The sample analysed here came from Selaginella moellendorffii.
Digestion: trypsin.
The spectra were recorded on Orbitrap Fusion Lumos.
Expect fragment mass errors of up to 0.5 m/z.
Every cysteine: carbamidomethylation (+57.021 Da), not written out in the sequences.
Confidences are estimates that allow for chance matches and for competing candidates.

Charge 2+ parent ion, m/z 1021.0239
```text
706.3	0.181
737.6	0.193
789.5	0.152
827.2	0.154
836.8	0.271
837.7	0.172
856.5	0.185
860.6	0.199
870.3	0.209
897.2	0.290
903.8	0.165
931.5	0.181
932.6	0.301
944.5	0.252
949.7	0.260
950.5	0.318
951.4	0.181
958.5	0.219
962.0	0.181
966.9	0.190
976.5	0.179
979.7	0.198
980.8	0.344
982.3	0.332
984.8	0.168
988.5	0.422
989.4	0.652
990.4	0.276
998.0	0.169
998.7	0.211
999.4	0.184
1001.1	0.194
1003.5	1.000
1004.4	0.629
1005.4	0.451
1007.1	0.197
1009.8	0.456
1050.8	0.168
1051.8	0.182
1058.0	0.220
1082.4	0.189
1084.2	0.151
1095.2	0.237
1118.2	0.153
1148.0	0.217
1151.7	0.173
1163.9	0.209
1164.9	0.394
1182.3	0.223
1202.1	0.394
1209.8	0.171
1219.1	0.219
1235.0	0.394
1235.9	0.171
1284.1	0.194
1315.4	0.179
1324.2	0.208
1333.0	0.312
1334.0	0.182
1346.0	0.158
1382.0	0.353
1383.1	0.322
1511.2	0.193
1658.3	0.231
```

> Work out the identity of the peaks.
mz,ion
737.6,y6
836.8,y7
949.7,y8
1050.8,y9
1163.9,y10
1235.0,y11
1382.0,y12
1511.2,y13
1658.3,y14
944.5,y17(2+)
789.5,b8-H2O
860.6,b9-H2O
837.7,y7+i
1235.9,y11+i
1383.1,y12+i

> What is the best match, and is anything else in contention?
GPGTAM[Oxidation]EFALTLVEQLYGK (confidence 95%)

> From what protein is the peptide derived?
DJ-1/PfpI domain-containing protein (SELMODRAFT_227351, D8QW13), residues 201 to 219; the same sequence is also encoded elsewhere (other genes: 1).

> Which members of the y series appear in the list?
y6, y7, y8, y9, y10, y11, y12, y13, y14 and y17.